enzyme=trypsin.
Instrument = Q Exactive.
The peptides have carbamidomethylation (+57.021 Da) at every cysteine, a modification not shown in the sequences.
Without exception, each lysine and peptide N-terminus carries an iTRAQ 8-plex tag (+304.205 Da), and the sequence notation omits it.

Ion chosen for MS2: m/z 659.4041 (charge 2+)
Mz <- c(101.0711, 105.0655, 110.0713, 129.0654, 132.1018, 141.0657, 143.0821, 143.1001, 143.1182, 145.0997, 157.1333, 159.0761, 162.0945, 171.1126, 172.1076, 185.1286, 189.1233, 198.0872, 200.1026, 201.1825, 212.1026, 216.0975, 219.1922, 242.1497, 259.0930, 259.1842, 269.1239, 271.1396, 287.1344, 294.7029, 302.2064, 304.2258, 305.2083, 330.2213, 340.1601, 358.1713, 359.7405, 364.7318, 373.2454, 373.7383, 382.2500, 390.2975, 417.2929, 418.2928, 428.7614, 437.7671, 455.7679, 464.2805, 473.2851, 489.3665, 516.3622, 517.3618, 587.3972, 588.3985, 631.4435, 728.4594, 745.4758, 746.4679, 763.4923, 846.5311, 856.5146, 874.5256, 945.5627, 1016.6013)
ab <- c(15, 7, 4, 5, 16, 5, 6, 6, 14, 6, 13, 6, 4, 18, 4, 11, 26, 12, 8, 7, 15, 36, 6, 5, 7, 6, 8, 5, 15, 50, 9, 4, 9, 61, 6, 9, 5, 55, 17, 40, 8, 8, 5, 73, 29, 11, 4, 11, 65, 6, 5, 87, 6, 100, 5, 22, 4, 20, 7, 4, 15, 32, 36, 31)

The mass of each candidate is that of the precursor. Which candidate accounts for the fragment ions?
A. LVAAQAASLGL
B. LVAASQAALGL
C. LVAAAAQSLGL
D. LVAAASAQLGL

Answer: B (LVAASQAALGL).

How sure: confident, 99%
Assignments:
101.0711 → imm. Q
132.1018 → y1
141.0657 → int AS-18
143.0821 → int AA
157.1333 → int AL-28
159.0761 → int AS
171.1126 → y2-18
172.1076 → int QA-28
185.1286 → int AL
189.1233 → y2
198.0872 → int SQ-18
200.1026 → int QA
216.0975 → int SQ
242.1497 → int VAA
269.1239 → int ASQ-18
271.1396 → int QAA
287.1344 → int ASQ
302.2064 → y3
358.1713 → int AASQ
373.2454 → y4
390.2975 → a1
418.2928 → b1
489.3665 → a2
517.3618 → b2
588.3985 → b3
728.4594 → b5-18
746.4679 → b5
846.5311 → a6
856.5146 → b6-18
874.5256 → b6
945.5627 → b7
1016.6013 → b8